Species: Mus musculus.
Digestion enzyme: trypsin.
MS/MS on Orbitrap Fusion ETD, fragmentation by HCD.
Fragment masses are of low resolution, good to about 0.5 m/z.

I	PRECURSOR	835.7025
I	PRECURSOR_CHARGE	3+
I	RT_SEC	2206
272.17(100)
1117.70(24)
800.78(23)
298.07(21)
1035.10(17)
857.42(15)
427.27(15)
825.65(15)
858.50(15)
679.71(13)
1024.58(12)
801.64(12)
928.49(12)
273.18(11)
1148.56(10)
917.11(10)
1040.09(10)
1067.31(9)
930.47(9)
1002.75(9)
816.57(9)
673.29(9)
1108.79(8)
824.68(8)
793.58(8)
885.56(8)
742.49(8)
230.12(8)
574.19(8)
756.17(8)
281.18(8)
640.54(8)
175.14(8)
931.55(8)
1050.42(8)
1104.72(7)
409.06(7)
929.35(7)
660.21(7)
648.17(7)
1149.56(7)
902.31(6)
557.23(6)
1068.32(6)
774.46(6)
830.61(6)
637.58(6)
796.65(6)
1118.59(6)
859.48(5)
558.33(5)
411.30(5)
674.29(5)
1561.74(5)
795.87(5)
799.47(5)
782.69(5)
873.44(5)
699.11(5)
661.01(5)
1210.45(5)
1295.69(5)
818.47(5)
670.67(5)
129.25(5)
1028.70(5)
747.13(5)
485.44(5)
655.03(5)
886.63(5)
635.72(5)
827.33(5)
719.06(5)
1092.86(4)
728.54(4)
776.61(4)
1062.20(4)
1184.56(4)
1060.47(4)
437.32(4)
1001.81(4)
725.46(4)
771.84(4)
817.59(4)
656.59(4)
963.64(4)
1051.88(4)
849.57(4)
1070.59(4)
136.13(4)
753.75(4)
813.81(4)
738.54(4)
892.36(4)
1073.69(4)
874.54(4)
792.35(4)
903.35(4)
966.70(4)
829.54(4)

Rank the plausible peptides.
C[+57.0215]HEFVTFEC[+57.0215]PGAGKGPQTDDPR, probability 0.99

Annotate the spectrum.
175.14: y1
272.17: y2
298.07: b2
427.27: b3
574.19: b4
673.29: b5
728.54: y14++
756.17: b6-H2O
774.46: b6
857.42: y16-H2O++
885.56: y8
886.63: y8 iso1
917.11: y17++
966.70: y18++
1002.75: b18++
1040.09: y19++
1050.42: b8
1070.59: y10
1104.72: y20++
1117.70: b20++
1210.45: b9
1295.69: y13

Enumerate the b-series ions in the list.
b2, b3, b4, b5, b6, b8, b9, b18 and b20.

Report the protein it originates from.
Protein kinase C gamma type (Prkcg, P63318), residues 77 to 98.